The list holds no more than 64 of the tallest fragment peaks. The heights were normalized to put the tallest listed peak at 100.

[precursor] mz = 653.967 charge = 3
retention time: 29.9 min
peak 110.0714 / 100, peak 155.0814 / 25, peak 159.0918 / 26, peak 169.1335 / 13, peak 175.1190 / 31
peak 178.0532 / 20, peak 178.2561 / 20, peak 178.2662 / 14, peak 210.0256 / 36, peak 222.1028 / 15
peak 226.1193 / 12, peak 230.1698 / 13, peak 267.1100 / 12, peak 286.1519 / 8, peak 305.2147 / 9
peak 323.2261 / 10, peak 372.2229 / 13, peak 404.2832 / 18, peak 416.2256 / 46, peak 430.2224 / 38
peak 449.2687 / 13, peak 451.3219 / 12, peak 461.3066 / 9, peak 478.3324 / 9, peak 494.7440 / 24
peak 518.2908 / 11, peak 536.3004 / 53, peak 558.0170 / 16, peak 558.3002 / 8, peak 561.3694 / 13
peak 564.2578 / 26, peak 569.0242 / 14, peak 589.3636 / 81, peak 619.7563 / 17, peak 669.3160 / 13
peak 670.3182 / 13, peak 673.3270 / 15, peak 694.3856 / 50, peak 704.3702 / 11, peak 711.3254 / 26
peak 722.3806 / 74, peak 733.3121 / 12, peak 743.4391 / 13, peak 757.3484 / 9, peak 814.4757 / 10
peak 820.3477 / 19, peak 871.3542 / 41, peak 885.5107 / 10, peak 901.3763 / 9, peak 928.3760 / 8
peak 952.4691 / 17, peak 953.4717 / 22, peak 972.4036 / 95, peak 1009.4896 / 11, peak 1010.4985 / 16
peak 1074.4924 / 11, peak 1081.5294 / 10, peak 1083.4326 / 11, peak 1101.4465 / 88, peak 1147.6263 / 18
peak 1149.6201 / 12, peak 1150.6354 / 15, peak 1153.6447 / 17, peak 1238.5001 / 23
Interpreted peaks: 175.1190 is y1; 564.2578 is y4; 711.3254 is y5; 871.3542 is y6; 972.4036 is y7; 1101.4465 is y8; 1238.5001 is y9; 619.7563 is y9(2+); 449.2687 is b2; 536.3004 is b3; 722.3806 is b4; 430.2224 is b5(2+); 494.7440 is b6(2+); 286.1519 is y2-NH3; 1083.4326 is y8-H2O; 518.2908 is b3-H2O; 704.3702 is b4-H2O; 820.3477 is b11-H2O(2+); 694.3856 is a4; 267.1100 is internal HE; 110.0714 is imm H; 159.0918 is imm W; 305.2147 is tag ion
Candidates, best first:
* (tmtpro)-GSSWHETC(cam)FTC(cam)QR: 99%
Chemical formula: C76[13C]7H123N23[15N]2O26S2
Share of listed intensity explained: 54%
Bonds covered: 9 of 12
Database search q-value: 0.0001
Organism: Mus musculus
Measured neutral mass: 1958.879 Da
Order not shown by the fragments: G1-S2, T10-Q12

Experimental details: Sample organism: Mus musculus. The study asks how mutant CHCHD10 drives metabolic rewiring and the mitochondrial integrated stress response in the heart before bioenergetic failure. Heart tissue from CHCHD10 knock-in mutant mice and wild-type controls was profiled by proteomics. Recorded for this sample: material: heart. The enzyme used for digestion was trypsin. Instrument: Orbitrap Fusion Lumos (fragmentation by HCD).